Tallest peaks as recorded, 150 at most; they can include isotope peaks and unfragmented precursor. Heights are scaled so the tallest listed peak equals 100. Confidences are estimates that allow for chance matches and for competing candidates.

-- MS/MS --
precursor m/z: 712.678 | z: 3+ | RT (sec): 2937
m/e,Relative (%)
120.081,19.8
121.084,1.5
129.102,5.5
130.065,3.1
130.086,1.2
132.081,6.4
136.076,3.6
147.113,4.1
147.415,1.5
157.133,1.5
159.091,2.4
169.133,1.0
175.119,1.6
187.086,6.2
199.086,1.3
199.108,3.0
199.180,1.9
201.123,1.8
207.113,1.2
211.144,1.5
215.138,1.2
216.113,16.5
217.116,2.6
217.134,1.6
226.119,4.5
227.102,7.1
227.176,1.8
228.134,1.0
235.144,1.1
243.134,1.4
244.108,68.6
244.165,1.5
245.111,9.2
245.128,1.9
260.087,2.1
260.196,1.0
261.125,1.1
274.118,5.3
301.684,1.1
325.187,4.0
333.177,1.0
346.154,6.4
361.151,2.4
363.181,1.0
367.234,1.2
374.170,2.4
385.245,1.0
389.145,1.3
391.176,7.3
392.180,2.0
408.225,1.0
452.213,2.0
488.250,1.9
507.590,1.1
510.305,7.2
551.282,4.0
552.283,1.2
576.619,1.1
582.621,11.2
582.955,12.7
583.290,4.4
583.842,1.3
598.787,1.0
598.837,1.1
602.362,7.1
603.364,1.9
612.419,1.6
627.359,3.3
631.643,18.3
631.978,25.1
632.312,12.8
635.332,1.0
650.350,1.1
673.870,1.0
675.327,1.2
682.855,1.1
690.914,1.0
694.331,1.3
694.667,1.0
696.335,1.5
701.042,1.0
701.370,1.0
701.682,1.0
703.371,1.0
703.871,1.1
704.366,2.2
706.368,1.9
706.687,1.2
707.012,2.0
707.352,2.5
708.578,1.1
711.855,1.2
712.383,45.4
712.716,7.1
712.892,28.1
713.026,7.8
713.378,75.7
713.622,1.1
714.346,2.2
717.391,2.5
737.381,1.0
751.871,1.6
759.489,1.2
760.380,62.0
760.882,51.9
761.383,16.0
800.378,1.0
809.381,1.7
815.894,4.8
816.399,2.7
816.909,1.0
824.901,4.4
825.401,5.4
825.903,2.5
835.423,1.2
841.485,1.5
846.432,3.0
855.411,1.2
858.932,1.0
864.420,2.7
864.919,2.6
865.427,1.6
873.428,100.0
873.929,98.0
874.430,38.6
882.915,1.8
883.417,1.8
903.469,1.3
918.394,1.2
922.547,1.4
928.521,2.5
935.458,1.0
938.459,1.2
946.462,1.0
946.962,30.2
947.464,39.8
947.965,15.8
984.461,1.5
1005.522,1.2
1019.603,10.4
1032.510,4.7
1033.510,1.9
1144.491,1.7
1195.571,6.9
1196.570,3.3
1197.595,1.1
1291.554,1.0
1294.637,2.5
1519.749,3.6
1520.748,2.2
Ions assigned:
120.081 → F immonium
121.084 → F immonium M+1
129.102 → y1-H2O
130.086 → y1-NH3
136.076 → Y immonium
147.113 → y1
159.091 → W immonium
199.108 → int(PE-CO)
216.113 → a2
217.116 → a2 M+1
217.134 → int(FP-CO)
226.119 → int(PQ)
227.102 → int(PE)
228.134 → int(QV)
244.108 → b2
245.111 → b2 M+1
245.128 → int(FP)
301.684 → y5 2+
325.187 → int(PQV)
333.177 → y3
363.181 → a3
374.170 → int(FPE)
391.176 → b3
392.180 → b3 M+1
452.213 → int(PEPQ)
488.250 → int(PQVY)
551.282 → int(PEPQV)
552.283 → int(PEPQV) M+1
582.621 → y14 3+
582.955 → y14 3+ M+1
583.290 → y14 3+ M+2
602.362 → y5
603.364 → y5 M+1
631.643 → y15 3+
631.978 → y15 3+ M+1
632.312 → y15 3+ M+2
714.346 → int(PEPQVY)
717.391 → y6
751.871 → y12-NH3 2+
760.380 → y12 2+
760.882 → y12 2+ M+1
761.383 → y12 2+ M+2
815.894 → y13-H2O 2+
816.399 → y13-H2O 2+ M+1
824.901 → y13 2+
825.401 → y13 2+ M+1
825.903 → y13 2+ M+2
846.432 → y7
864.420 → y14-H2O 2+
864.919 → y14-H2O 2+ M+1
865.427 → y14-H2O 2+ M+2
873.428 → y14 2+
873.929 → y14 2+ M+1
874.430 → y14 2+ M+2
946.962 → y15 2+
947.464 → y15 2+ M+1
947.965 → y15 2+ M+2
1032.510 → y8
1033.510 → y8 M+1
1195.571 → y9
1196.570 → y9 M+1
1294.637 → y10
1519.749 → y12
1520.748 → y12 M+1
Leading candidate: GWFPEPQVYWEDIRGEK [99%]
Elemental formula: C101H138N24O28 | Calculated monoisotopic mass: 2135.0112 Da | Bond coverage: 12 of 16 | Measured neutral mass: 2135.012 Da | Stretches of unproven order: G1-W2, P6-Q7, I13-R14, G15-E16

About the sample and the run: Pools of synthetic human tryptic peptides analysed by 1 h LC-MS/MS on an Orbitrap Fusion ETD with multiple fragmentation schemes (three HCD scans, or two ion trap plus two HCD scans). Recorded for this sample: run type: standard. Fragmentation = HCD. These are synthetic peptides, not a digest.